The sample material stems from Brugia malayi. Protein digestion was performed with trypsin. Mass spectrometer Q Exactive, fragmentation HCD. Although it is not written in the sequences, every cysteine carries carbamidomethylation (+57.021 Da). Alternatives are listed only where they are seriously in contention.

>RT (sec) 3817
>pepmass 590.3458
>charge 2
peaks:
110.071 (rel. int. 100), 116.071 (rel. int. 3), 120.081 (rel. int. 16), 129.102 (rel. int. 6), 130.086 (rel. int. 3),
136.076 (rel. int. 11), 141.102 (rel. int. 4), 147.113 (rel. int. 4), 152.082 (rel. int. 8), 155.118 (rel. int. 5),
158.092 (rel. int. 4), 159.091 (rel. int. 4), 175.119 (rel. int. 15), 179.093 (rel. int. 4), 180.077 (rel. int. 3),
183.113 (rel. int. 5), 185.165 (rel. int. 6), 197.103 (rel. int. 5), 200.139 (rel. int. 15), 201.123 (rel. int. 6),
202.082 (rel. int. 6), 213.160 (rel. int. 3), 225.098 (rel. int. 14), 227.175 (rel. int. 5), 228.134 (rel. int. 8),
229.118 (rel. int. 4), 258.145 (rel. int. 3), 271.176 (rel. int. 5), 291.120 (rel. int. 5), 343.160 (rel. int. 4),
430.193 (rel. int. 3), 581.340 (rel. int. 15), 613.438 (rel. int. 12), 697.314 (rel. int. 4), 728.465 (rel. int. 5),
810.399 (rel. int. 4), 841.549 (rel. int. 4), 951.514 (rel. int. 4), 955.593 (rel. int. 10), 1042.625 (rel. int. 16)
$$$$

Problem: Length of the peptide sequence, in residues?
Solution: 10 amino acid residues.

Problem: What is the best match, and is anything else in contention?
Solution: HSNLDILVIR [99%]

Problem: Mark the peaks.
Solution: 175.12 y1; 613.44 y5; 728.47 y6; 841.55 y7; 955.59 y8; 1042.63 y9; 225.10 b2; 158.09 y1-NH3; 271.18 y2-NH3; 197.10 a2; 581.34 parent-H2O²⁺; 185.17 internal-LV-CO; 200.14 internal-NL-CO; 201.12 internal-LD-CO; 202.08 internal-SN; 213.16 internal-LV; 227.18 internal-IL; 228.13 internal-NL; 229.12 internal-LD; 343.16 internal-NLD; 430.19 internal-SNLD; 110.07 immonium H

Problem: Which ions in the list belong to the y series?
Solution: y1, y5, y6, y7, y8 and y9.

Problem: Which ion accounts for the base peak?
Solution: The ion observed at m/z 110.071 is immonium H. It represents the immonium ion of histidine.

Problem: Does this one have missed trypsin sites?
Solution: No site was missed.